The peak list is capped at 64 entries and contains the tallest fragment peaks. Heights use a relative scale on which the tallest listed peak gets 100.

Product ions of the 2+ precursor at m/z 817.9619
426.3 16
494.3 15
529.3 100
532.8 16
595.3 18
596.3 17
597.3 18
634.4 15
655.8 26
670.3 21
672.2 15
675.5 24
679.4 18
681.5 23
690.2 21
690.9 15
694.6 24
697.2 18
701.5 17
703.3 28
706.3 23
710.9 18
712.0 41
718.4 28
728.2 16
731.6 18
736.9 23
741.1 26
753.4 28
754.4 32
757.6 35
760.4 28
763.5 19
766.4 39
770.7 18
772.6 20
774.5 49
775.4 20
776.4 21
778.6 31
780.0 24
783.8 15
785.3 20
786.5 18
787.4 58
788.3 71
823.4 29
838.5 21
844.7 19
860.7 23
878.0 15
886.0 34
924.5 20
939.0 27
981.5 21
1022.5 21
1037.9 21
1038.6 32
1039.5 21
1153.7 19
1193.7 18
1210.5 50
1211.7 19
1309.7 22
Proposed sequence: LVLVGDGGTGK(carb)TTFVK
Confidence in the match: 0.45
Lower-ranked matches: LVIVGDGGTGK(carb)TTFVK, 0.45
What each peak is for the first candidate:
494.3: y4
595.3: y5
766.4: y6
823.4: y7
924.5: y8
981.5: y9
1038.6: y10
1153.7: y11
1210.5: y12
1309.7: y13
712.0: y14(2+)
597.3: b6
1022.5: b11-H2O
1039.5: y10 13C
1211.7: y12 13C

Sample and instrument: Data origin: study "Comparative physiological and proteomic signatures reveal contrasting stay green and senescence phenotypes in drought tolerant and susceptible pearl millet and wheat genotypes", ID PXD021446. The study's record names Triticum aestivum and [Pennisetum] glaucum subsp. monodii. Comparative physiological and proteomic study of drought stress responses in drought-tolerant and susceptible genotypes of pearl millet (843-22B, ICTP8203) and wheat (White Fife, TRI 5630). Roots, leaves and seeds were collected from well-watered control and drought-stressed plants with four biological replicates per condition to define stay-green and senescence proteome signatures. Sample conditions: extract: total protein, SDS-PAGE pre-fractionated, in-gel tryptic digest. Proteins were subjected to digestion with trypsin. For these measurements the instrument was LTQ Orbitrap Elite and fragmentation was done by CID. MS2 resolution: low (0.5 m/z tolerance).